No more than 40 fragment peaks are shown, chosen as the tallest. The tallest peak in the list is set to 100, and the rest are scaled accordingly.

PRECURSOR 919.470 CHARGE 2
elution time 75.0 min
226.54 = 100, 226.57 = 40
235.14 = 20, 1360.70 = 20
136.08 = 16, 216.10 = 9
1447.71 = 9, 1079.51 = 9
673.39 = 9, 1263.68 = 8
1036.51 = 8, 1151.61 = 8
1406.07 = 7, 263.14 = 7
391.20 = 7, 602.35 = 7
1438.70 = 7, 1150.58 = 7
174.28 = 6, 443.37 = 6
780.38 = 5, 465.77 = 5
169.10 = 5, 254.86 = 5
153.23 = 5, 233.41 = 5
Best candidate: YVQSPLNEYAALGGDIK
Posterior probability: 0.99
Other contenders: none
PTMs: none
Molecular formula: C83H128N20O27
Calculated monoisotopic mass: 1836.9258 Da
Matched intensity: 32%
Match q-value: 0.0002
Measured neutral mass: 1836.925 Da
Order not shown by the fragments: Y1-V2, E8-A10, L12-K17
Peak assignments: {"136.08": "Y immonium", "235.14": "a2", "263.14": "b2", "391.20": "b3", "602.35": "y6", "673.39": "y7", "1036.51": "y10", "1150.58": "y11", "1263.68": "y12", "1360.70": "y13"}

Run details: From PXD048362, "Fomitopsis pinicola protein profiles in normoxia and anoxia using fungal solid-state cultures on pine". The specimen is from Fomitopsis pinicola. Protease: trypsin. MS used: Orbitrap Exploris 480.